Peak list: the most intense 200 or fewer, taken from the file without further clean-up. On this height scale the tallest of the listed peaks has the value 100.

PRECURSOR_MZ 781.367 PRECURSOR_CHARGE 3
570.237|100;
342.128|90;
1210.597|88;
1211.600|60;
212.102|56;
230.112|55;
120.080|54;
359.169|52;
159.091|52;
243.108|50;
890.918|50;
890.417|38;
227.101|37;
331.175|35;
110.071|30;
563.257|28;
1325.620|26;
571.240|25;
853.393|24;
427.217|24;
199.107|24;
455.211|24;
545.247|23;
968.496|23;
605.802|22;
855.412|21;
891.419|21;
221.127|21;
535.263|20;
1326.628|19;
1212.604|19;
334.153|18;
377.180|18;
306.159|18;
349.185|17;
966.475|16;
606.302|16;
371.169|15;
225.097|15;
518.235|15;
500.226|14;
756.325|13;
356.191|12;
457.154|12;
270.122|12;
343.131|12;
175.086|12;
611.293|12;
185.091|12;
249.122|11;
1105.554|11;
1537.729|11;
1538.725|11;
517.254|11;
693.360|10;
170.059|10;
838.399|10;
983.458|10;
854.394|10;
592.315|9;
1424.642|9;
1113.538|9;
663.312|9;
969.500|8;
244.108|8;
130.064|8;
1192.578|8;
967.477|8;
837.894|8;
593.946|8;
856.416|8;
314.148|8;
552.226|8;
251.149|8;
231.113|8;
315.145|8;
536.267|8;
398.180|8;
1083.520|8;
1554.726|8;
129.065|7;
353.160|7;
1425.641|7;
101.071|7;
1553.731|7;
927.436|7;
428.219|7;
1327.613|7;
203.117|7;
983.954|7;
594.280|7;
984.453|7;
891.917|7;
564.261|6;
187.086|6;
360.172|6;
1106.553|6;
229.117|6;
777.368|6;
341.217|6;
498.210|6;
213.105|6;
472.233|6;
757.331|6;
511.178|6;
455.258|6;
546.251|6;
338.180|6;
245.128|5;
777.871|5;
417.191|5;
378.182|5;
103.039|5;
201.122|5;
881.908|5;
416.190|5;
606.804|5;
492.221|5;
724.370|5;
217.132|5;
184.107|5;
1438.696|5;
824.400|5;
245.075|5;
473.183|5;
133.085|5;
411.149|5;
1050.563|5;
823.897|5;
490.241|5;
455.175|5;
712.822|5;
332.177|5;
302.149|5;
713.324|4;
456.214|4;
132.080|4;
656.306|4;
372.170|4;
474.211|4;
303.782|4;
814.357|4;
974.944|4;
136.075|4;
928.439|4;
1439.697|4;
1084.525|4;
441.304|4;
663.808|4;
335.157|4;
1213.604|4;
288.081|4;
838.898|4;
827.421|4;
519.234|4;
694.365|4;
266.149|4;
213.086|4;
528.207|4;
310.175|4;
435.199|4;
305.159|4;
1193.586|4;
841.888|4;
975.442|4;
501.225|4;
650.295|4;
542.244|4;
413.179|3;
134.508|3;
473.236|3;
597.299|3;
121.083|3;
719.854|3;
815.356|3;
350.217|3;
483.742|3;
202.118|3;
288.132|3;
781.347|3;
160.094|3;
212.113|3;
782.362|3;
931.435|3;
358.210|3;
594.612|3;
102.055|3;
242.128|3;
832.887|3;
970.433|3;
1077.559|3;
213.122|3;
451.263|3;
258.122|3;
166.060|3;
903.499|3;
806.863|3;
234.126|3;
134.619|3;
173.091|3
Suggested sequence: GATFWPEDIDPFLC[+57.0215]THVIHS
Certainty: high
Other candidates: none in contention
Formula: C108H152N26O31S | Monoisotopic mass: 2341.0838 Da | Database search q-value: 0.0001 | Source protein: Acidic mammalian chitinase-like (LOC116305530, A0A6P8IZG9) | Measured neutral mass: 2341.079 Da | Termini: one end was not made by the enzyme | Residues whose order the peaks leave open: G1-A2, H19-S20
Labelled peaks: 101.07 a2; 102.06 E immonium; 110.07 H immonium; 120.08 F immonium; 121.08 F immonium isotope; 129.07 b2; 159.09 W immonium; 160.09 W immonium isotope; 173.09 internal AT; 185.09 internal DP-CO; 199.11 internal PE-CO; 201.12 internal DI-CO; 202.12 a3; 212.10 b3-H2O; 213.09 internal DP; 213.11 b3-H2O isotope; 217.13 internal PF-CO; 221.13 internal TF-CO; 225.10 y2-H2O; 227.10 internal PE; 229.12 internal DI; 230.11 b3; 231.11 internal TF-H2O; 243.11 y2; 244.11 y2 isotope; 245.08 internal ED; 245.13 internal PF; 249.12 internal TF; 251.15 internal IH; 306.16 internal FW-CO; 334.15 internal FW; 335.16 internal FW isotope; 338.18 y3-H2O; 342.13 internal PED; 343.13 internal PED isotope; 349.19 a4; 350.22 internal HVI; 356.19 y3; 358.21 internal PFL; 359.17 b4-H2O; 360.17 b4-H2O isotope; 377.18 b4; 378.18 b4 isotope; 413.18 internal WPE; 417.19 internal TFW-H2O; 435.20 internal TFW; 451.26 internal THVI; 455.21 internal PEDI; 455.26 y4; 456.21 internal PEDI isotope; 473.18 internal EDID; 473.24 internal IDPF; 483.74 y8 2+; 498.21 internal C[+57.0215]THV; 528.21 internal WPED; 535.26 a5; 536.27 a5 isotope; 545.25 b5-H2O; 546.25 b5-H2O isotope; 563.26 b5; 564.26 b5 isotope; 570.24 internal PEDID; 571.24 internal PEDID isotope; 592.32 y5; 605.80 y10 2+; 606.30 y10 2+ isotope; 606.80 y10 2+ 2nd isotope; 663.31 y11 2+; 663.81 y11 2+ isotope; 693.36 y6; 694.37 y6 isotope; 719.85 y12 2+; 777.37 y13 2+; 777.87 y13 2+ isotope; 832.89 y14-H2O 2+; 841.89 y14 2+; 853.39 y7; 854.39 y7 isotope; 890.42 y15 2+; 890.92 y15 2+ isotope; 891.42 y15 2+ 2nd isotope; 891.92 y15 2+ 3rd isotope; 966.48 y8; 967.48 y8 isotope; 983.46 y16 2+; 983.95 y16 2+ isotope; 984.45 y16 2+ 2nd isotope; 1113.54 y9; 1192.58 y10-H2O; 1193.59 y10-H2O isotope; 1210.60 y10; 1211.60 y10 isotope; 1212.60 y10 2nd isotope; 1213.60 y10 3rd isotope; 1325.62 y11; 1326.63 y11 isotope; 1438.70 y12; 1439.70 y12 isotope; 1553.73 y13; 1554.73 y13 isotope

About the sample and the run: Sample: Actinia fragacea. Proteolytic enzyme: trypsin. The instrument was Q Exactive HF, and the fragmentation method was HCD.